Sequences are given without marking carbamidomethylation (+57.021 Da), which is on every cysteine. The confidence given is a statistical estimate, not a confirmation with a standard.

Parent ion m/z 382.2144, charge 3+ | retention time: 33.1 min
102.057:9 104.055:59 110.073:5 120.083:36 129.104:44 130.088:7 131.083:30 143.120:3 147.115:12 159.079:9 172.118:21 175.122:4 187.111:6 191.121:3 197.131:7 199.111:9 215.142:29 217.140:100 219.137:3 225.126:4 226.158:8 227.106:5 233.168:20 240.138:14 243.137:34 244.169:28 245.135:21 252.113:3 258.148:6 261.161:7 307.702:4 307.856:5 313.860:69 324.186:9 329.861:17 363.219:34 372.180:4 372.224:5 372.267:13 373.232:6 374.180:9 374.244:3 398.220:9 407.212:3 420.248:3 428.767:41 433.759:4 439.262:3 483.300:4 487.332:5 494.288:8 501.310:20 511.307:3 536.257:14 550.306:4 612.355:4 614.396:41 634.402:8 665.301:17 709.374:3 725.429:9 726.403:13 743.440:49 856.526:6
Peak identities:
- y1 +K, 147.12
- y2 +N, 261.16
- y2^2, 131.08
- y3 +H, 398.22
- y4 +I, 511.31
- y5 +T, 612.36
- y6 +N, 726.40
- y7^2 +I, 420.25
- b2 +SA, 159.08
- y1-H2O, 129.10
- y1-NH3, 130.09
- y6-NH3, 709.37
- immonium H, 110.07
- immonium F, 120.08
Assignment: SAFINTIHNK (fairly confident, 90%)
Mods: none
Molecular formula: C51H81N15O15
Calculated monoisotopic mass: 1143.6037 Da
Explained intensity: 19%
Cleavages seen: 8 of 9
Protein's organism: Brochothrix thermosphacta
Observed mass: 1143.621 Da
Stretches of unproven order: S1-A2

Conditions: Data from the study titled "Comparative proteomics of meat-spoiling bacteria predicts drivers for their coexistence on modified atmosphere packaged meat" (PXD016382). Digestion enzyme: trypsin. Peptides were fragmented with HCD and the spectra were recorded on Q Exactive HF-X.